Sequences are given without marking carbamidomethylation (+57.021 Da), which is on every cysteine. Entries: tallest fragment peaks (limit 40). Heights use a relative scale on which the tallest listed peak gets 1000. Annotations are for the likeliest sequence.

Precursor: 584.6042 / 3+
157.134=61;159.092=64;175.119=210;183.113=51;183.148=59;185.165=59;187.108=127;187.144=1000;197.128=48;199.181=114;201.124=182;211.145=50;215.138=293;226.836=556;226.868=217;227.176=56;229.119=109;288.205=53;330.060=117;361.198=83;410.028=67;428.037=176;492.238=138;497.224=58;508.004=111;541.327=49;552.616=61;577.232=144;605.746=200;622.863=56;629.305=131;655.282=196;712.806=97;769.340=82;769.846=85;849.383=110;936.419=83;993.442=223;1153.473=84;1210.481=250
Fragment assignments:
| m/z | ion |
|---|---|
| 187.14 | a2+ |
| 215.14 | b2+ |
| 1210.48 | y10+ |
| 993.44 | y8+ |
| 175.12 | y1+ |
| 605.75 | y10++ |
| 655.28 | y11++ |
| 201.12 | internal LD-CO |
| 577.23 | y9++ |
| 492.24 | y3+ |
| 629.31 | y4+ |
| 199.18 | internal IL-CO |
| 849.38 | y6+ |
| 229.12 | internal LD |
| 712.81 | y12++ |
| 769.85 | y13++ M+1 |
| 1153.47 | y9+ |
| 936.42 | y7+ |
| 361.20 | y2+ |
| 769.34 | y13++ |
| 159.09 | imm. W |
| 497.22 | y8++ |
| 227.18 | internal IL |
| 197.13 | b2-H2O+ |
Proposed peptides:
1) TILDVGCGSGYHMWR (confident, 99%)
Modified residues: only the fixed ones
Formula: C76H114N22O22S2
Calculated monoisotopic mass: 1750.7919 Da
Share of listed intensity explained: 68%
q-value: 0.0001
Protein: tRNA U34 carboxymethyltransferase (cmoB, Q8XCH5)
Protein positions: 125-139
Protein's organism: Escherichia coli

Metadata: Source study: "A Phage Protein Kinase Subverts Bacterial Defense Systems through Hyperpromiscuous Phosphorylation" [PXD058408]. Derived from Escherichia coli. Conditions of this sample: material: cells. Enzymatic digestion was performed using trypsin. Fragmentation by HCD.